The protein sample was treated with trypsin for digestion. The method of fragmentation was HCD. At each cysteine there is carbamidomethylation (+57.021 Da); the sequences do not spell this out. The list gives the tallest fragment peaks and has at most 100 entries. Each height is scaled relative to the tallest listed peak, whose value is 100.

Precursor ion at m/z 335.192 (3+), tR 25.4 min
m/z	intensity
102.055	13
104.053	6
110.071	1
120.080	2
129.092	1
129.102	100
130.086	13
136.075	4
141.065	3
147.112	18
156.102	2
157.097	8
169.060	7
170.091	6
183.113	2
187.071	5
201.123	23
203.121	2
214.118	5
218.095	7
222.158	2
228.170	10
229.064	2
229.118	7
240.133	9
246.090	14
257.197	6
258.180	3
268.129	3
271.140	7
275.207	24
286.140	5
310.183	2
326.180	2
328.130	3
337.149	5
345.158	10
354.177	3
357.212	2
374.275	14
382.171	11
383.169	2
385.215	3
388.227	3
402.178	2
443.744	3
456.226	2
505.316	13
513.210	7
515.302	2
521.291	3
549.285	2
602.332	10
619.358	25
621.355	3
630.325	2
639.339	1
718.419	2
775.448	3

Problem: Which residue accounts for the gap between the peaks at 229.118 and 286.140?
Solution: The interval measures 57.022 and matches glycine (G), residue mass 57.021.

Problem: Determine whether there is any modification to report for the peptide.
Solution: Negative.

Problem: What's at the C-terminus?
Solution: Lysine, written K.

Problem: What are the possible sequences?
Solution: VEGVNMVKK - 0.99

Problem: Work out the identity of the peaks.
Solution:
| m/z | ion |
|---|---|
| 147.112 | y1 |
| 275.207 | y2 |
| 374.275 | y3 |
| 505.316 | y4 |
| 619.358 | y5 |
| 310.183 | y5++ |
| 718.419 | y6 |
| 775.448 | y7 |
| 388.227 | y7++ |
| 229.118 | b2 |
| 286.140 | b3 |
| 129.102 | y1-H2O |
| 130.086 | y1-NH3 |
| 257.197 | y2-H2O |
| 258.180 | y2-NH3 |
| 602.332 | y5-NH3 |
| 443.744 | y8-H2O++ |
| 268.129 | b3-H2O |
| 201.123 | a2 |
| 271.140 | GVN internal |
| 345.158 | VNM internal |
| 402.178 | GVNM internal |
| 102.055 | imm E |
| 104.053 | imm M |

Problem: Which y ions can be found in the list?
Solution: y1, y2, y3, y4, y5, y6 and y7.

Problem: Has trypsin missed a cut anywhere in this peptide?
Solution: The peptide has 1, after K8.

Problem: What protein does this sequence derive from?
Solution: Large ribosomal subunit protein uL24 (rplX, P0CI78), residues 35 to 43.

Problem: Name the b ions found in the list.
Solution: b2 and b3.